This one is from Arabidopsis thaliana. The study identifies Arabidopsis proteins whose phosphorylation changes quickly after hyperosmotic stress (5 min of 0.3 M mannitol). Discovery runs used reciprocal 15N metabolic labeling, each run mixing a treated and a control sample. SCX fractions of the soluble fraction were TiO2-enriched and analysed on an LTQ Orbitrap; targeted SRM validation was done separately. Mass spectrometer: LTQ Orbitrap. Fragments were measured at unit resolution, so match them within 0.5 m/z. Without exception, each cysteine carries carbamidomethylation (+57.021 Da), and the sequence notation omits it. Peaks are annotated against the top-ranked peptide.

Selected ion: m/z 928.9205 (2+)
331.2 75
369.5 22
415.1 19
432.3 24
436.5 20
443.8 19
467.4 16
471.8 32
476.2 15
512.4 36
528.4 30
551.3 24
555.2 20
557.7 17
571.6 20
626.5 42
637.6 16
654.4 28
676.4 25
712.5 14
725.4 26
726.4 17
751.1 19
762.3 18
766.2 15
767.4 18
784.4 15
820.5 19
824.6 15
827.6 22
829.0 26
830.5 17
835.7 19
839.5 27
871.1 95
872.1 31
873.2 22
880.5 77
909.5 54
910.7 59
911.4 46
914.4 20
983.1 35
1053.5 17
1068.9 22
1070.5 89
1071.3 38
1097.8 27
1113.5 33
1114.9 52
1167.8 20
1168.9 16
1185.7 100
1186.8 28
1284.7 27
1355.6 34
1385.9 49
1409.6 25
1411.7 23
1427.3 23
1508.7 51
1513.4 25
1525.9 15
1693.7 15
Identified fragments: {"331.2": "y3", "512.4": "y4", "626.5": "y5", "725.4": "y6", "839.5": "y7", "1070.5": "y10", "1185.7": "y11", "1284.7": "y12", "1385.9": "y13", "829.0": "y16 2+", "528.4": "y5-H3PO4", "1053.5": "y10-NH3", "654.4": "b7-H2O", "827.6": "b9-NH3", "1525.9": "b16-H3PO4", "1693.7": "b17-NH3", "1071.3": "y10 isotope"}
Candidate: TVAAETVN(deam)GSSNVNT(ph)PSK
Probability correct: 85%
Runners-up: TVAAETVN(deam)GSS(ph)NVNTPSK (10%)
The fragments leave the site open.
Modifications: deamidation on N8 and phosphorylation on T15; Share of listed intensity explained: 34%